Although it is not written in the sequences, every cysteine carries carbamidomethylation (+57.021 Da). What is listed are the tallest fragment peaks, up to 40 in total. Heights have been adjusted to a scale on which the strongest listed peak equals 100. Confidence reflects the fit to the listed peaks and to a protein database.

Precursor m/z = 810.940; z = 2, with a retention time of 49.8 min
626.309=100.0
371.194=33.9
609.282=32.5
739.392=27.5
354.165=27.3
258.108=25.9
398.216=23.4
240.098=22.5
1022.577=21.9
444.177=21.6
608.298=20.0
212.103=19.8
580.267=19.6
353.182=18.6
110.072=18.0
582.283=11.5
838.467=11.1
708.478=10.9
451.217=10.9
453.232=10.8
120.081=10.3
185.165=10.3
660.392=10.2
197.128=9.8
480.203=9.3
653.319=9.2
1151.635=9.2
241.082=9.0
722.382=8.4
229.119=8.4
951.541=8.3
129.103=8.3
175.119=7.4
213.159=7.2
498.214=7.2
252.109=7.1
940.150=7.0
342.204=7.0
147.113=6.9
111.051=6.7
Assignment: QELVEAIVLPMNHK [0.99]
Formula: C72H121N19O21S
Theoretical neutral mass: 1619.8705 Da
Cleavages seen: 10 of 13
Protein's organism: Homo sapiens
Precursor neutral mass: 1619.865 Da
Ion assignments:
- 110.07: immonium H
- 129.10: y1-H2O
- 147.11: y1
- 185.17: internal-LV-CO
- 213.16: internal-LV
- 229.12: internal-VE
- 240.10: b2-H2O
- 241.08: b2-NH3
- 252.11: internal-NH
- 258.11: b2
- 342.20: internal-ELV
- 353.18: b3-H2O
- 354.17: b3-NH3
- 371.19: b3
- 398.22: y3
- 453.23: b4-NH3
- 480.20: internal-PMNH
- 582.28: b5-NH3
- 609.28: y5-NH3
- 626.31: y5
- 653.32: b6-NH3
- 739.39: y6
- 838.47: y7
- 951.54: y8
- 1022.58: y9
- 1151.64: y10

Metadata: The origin of the sample is Homo sapiens. The spectra were recorded with HCD fragmentation.